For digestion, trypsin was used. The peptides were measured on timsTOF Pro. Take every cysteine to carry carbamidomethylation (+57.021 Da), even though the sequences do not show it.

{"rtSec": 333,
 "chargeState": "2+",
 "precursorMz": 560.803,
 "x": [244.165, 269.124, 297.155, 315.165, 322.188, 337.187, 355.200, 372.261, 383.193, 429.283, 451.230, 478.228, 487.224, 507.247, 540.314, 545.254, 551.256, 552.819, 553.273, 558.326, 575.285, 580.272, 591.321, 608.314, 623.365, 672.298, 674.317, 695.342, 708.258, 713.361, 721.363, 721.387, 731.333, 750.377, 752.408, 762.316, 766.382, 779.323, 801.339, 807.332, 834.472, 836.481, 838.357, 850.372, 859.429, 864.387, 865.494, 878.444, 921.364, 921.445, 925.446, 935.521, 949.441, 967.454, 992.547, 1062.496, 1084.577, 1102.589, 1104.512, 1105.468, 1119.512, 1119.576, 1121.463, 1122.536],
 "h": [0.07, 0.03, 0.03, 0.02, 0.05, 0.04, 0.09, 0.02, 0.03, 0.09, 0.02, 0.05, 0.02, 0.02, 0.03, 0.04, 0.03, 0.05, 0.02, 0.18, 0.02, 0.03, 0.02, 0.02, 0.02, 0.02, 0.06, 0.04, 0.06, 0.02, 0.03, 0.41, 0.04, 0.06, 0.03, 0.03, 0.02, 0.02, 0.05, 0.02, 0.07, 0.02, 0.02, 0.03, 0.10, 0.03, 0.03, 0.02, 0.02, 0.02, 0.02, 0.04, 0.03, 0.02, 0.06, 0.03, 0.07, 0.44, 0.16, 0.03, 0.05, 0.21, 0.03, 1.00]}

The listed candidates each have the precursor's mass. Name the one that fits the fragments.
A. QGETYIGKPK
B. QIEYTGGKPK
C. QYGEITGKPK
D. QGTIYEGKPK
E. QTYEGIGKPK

The answer is QGTIYEGKPK, option D. Per candidate, the matched b and y ions number 5 for A, 4 for B, 4 for C, 8 for D and 4 for E.

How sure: 0.95
What each peak is: 721.387 (y6), 558.326 (y5), 859.429 (b8-H2O), 429.283 (y4), 834.472 (y7), 244.165 (y2), 992.547 (y9), 674.317 (b6-H2O), 478.228 (internal YEGK), 731.333 (b7-H2O), 935.521 (y8), 383.193 (b4-NH3), 297.155 (internal EGK-H2O), 269.124 (b3-H2O), 540.314 (y5-H2O), 315.165 (internal EGK), 507.247 (internal TIYE), 372.261 (y3)
Probable second peptide in the scan: QREEEEFR (2+, m/z 561.76): 322.188 (y2), 451.230 (y3), 580.272 (y4), 672.298 (b5), 801.339 (b6), 838.357 (y6)